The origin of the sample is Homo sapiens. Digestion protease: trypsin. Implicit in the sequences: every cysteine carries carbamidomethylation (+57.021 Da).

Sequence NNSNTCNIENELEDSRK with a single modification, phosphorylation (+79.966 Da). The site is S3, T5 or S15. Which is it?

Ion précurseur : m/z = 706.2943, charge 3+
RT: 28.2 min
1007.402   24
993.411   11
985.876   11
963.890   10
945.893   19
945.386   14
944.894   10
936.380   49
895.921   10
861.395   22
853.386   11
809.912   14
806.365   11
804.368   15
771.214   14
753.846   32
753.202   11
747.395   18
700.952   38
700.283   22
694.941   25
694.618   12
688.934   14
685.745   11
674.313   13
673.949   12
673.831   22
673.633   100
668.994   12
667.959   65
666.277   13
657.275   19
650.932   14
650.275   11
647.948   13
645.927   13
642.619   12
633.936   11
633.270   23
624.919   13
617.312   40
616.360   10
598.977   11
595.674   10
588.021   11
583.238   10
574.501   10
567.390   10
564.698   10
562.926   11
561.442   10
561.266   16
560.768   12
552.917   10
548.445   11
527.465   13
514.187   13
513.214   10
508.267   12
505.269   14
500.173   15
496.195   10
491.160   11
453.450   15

NNS(+79.97)NTCNIENELEDSRK, with S3 as the site. For y13++ at 804.368 and y14++ at 861.395, S3 gives a match and placement on T5 gives none. y11++ at 673.831, y12++ at 753.846 and y14++ at 861.395: consistent with S3, not with S15.

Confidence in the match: 0.99
Explained peaks: {"505.269": "y4", "747.395": "y6", "673.831": "y11++", "753.846": "y12++", "804.368": "y13++", "861.395": "y14++", "944.894": "y15++", "771.214": "b6", "985.876": "b16++", "936.380": "y15-NH3++", "993.411": "y16-NH3++", "513.214": "b5-H3PO4", "753.202": "b6-H2O", "673.633": "precursor-H3PO4+++", "700.283": "precursor-H2O+++"}